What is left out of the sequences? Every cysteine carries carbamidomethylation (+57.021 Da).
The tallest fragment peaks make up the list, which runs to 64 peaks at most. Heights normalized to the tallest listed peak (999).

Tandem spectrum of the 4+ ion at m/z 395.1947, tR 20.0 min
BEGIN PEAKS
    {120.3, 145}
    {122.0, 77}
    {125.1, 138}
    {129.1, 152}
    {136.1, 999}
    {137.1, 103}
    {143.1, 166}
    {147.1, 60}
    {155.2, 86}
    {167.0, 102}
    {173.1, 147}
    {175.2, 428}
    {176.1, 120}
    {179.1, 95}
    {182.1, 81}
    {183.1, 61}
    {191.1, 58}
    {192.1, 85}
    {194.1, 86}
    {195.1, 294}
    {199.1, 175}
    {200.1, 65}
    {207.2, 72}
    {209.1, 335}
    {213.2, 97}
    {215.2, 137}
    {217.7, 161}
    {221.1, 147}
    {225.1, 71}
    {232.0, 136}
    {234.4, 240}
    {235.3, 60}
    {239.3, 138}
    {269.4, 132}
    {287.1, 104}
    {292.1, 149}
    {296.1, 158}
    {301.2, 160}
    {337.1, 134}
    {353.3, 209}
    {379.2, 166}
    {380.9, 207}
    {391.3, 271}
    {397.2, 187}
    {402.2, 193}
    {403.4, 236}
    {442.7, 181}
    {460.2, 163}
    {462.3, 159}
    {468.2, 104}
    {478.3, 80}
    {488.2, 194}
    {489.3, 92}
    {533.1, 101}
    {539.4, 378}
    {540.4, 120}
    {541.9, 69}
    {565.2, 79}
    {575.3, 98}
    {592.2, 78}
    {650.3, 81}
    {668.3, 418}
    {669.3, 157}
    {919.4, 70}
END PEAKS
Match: SAHTVYGGHEHNLR, 99%
Molecular formula: C67H100N24O21 | Precursor error: +0.1 ppm | Cleavages seen: 9 of 13 | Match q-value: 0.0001 | Precursor neutral mass: 1576.750 Da | Order not shown by the fragments: S1-H3, N12-L13
Fragment matches: 175.2 [y1 +R], 402.2 [y3 +NL], 539.4 [y4 +H], 668.3 [y5 +E], 403.4 [y6 2+ +H], 919.4 [y8 +GG], 460.2 [y8 2+], 541.9 [y9 2+ +Y], 296.1 [b3 +SAH], 397.2 [b4 +T], 199.1 [b4 2+], 650.3 [y5-H2O], 379.2 [b4-H2O], 478.3 [b5-H2O], 136.1 [Imm-Y], 540.4 [y4 M+1], 669.3 [y5 M+1]

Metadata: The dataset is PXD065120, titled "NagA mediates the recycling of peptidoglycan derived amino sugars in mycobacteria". The sample was prepared from Mycolicibacterium smegmatis. Whole-cell proteomics of Mycobacterium smegmatis wild type and a nagA deletion mutant grown in 7H9 medium to mid-exponential phase. The study asks how loss of the GlcNAc-6-P deacetylase NagA changes cell wall related protein abundance. Recorded for this sample: material: whole cells; medium: Middlebrook 7H9; time: mid-exponential phase (OD600 0.8); genotype: wild type. Protease for the digest: trypsin. Data were collected on Orbitrap Fusion. Low-resolution MS/MS; allow 0.5 m/z on fragment masses.